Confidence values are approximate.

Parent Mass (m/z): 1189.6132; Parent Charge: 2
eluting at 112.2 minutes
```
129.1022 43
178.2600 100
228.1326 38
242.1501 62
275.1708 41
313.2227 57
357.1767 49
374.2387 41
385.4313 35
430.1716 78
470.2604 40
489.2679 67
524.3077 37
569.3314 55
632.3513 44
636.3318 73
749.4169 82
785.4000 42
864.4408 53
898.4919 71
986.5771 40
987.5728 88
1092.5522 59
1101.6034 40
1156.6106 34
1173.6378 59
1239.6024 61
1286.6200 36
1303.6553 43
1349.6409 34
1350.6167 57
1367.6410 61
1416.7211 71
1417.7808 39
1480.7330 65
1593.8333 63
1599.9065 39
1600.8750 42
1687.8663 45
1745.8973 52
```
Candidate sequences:
- LAGVEVSELIQM(ox)DLDLFDVQK (99%)
Modified residues: oxidation on M12
Calculated mass: 2377.2087 Da
Error: +1.3 ppm
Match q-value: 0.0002
Observed mass: 2377.212 Da
Residues whose order the peaks leave open: L1-G3, V4-E5, S7-E8, D13-L14, Q20-K21
Interpreted peaks: 275.1708 [y(2)]; 374.2387 [y(3)]; 489.2679 [y(4)]; 636.3318 [y(5)]; 749.4169 [y(6)]; 864.4408 [y(7)]; 1092.5522 [y(9)]; 1239.6024 [y(10)]; 1367.6410 [y(11)]; 1480.7330 [y(12)]; 1593.8333 [y(13)]; 242.1501 [b(3)]; 470.2604 [b(5)]; 569.3314 [b(6)]; 785.4000 [b(8)]; 898.4919 [b(9)]; 129.1022 [y(1)-H2O]; 1303.6553 [y(11)-CH4SO]; 1349.6409 [y(11)-H2O]; 1350.6167 [y(11)-NH3]; 1745.8973 [y(15)-CH4SO]; 228.1326 [internal-VQ]; 357.1767 [internal-AGVE]

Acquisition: Digestion: trypsin. Frag. method: HCD.